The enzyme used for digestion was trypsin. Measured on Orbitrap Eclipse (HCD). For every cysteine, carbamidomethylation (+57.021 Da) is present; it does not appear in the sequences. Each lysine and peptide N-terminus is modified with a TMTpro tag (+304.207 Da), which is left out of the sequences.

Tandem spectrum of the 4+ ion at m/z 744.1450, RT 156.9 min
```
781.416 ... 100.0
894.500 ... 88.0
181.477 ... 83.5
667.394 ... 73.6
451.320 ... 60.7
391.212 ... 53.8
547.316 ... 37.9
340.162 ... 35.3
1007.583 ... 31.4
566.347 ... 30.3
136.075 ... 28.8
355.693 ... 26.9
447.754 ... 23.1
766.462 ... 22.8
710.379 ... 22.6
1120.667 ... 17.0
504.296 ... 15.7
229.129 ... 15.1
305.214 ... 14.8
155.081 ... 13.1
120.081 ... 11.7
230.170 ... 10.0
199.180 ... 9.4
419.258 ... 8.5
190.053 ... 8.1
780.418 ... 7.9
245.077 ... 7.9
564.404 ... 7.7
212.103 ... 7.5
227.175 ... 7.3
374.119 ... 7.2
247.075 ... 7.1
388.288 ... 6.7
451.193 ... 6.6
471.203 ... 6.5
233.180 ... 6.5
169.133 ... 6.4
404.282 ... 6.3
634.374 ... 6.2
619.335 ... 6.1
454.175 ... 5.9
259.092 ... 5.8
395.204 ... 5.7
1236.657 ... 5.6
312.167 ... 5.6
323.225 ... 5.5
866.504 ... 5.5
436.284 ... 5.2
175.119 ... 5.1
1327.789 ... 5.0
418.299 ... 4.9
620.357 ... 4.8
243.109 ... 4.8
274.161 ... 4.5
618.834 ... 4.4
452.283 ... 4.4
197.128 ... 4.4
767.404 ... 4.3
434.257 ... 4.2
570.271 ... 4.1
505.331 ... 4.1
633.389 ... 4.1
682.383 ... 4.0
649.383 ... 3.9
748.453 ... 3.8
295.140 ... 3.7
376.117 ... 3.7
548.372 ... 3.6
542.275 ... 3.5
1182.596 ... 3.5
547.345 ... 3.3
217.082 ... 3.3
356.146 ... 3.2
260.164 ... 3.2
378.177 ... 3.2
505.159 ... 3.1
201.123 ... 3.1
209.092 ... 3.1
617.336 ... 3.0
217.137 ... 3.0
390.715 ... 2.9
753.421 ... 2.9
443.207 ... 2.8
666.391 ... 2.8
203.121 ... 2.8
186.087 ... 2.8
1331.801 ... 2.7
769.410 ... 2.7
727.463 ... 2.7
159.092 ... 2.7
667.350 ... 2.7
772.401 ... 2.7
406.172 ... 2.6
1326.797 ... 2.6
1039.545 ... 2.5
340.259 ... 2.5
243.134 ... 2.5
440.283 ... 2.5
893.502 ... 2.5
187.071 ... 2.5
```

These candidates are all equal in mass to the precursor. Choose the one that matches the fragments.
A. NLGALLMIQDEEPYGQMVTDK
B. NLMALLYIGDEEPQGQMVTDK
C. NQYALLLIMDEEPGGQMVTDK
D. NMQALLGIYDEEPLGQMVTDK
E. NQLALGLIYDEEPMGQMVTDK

C, NQYALLLIMDEEPGGQMVTDK.

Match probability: 0.99
Annotation:
imm(Y): 136.075
int(PG): 155.081
int(GQ): 186.087
int(LL-28): 199.180
int(VT): 201.123
int(PGG): 212.103
int(TD): 217.082
int(LL): 227.175
int(GGQ): 243.109
int(DE): 245.077
int(MD): 247.075
int(EE): 259.092
whole tag: 305.214
int(PGGQ): 340.162
int(LLL): 340.259
int(EEP): 356.146
int(DEE): 374.119
int(MDE): 376.117
b1: 419.258
y1: 451.320
int(PGGQM): 471.203
int(MDEE): 505.159
b2: 547.316
y2: 566.347
int(PGGQMV): 570.271
y9^2: 618.834
y9^2 M+1: 619.335
y3-18: 649.383
y3: 667.394
a3: 682.383
b3: 710.379
y4-18: 748.453
a4: 753.421
y4: 766.462
b4: 781.416
a5: 866.504
b5: 894.500
b6: 1007.583
b7: 1120.667
y9: 1236.657